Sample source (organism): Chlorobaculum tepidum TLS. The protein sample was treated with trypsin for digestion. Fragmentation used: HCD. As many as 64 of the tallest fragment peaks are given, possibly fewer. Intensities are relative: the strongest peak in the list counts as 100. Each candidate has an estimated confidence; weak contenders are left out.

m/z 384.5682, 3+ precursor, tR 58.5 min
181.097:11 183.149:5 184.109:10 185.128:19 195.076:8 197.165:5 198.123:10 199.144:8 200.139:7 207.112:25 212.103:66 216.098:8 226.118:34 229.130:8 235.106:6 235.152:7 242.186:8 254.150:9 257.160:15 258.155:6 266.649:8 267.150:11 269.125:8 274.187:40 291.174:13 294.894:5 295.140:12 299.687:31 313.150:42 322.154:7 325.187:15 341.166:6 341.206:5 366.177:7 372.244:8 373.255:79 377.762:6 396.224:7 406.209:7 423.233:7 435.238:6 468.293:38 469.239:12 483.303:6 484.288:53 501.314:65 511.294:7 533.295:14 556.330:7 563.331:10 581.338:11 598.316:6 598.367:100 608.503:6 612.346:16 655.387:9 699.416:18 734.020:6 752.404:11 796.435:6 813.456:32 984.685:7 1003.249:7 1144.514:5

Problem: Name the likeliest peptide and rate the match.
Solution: LKPNTPQVVR
Confidence in the match: high, 99%

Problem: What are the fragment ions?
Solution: internal-PN-CO 184.109 | internal-PQ-CO 198.123 | internal-VV 199.144 | internal-PN 212.103 | internal-NT 216.098 | internal-PQ 226.118 | b2 242.186 | y2-NH3 257.160 | y2 274.187 | y5-NH3++ 291.174 | internal-PNT-H2O 295.140 | y5++ 299.687 | internal-PNT 313.150 | internal-PQV 325.187 | y6-H2O++ 341.206 | y3 373.255 | y4-H2O 483.303 | y4-NH3 484.288 | y4 501.314 | y9-NH3++ 511.294 | y5-NH3 581.338 | y5 598.367 | y6 699.416 | y7-NH3 796.435 | y7 813.456

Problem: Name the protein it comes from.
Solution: Lipoprotein, putative (CT0711, Q8KEH8), residues 208 to 217.

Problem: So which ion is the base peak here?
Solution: m/z 598.367 = y5; the last 5 residues (PQVVR), charge 1+.

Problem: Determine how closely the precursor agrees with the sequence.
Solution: Computed m/z 384.5680, giving +0.5 ppm error.

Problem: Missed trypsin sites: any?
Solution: It has none.